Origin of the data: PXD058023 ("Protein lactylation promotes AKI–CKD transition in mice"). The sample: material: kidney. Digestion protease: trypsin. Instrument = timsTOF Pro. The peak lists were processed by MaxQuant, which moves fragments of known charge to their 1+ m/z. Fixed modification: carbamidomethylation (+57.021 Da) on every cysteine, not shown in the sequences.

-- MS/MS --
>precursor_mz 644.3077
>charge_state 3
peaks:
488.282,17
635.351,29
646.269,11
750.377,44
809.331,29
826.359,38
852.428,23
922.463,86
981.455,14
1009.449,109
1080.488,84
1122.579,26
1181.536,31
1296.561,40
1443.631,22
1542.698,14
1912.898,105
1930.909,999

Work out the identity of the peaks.
y4 = 488.282; y5 = 635.351; b6 = 646.269; y6 = 750.377; b7 = 809.331; y8 = 922.463; a8 = 981.455; b8 = 1009.449; b9 = 1080.488; y9 = 1122.579; b10 = 1181.536; b11 = 1296.561; b12 = 1443.631; b13 = 1542.698; prec = 1930.909

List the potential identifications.
HAHGDQYK[Lactyl]ATDFVVDR
P(correct): 90%
Close rivals: none close

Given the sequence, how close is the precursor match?
Calculation gives m/z 644.3063, hence an error of +2.2 ppm.

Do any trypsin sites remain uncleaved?
Count: 0.

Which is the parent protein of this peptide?
Isocitrate dehydrogenase [NADP], mitochondrial (Idh2, P54071), residues 173 to 188.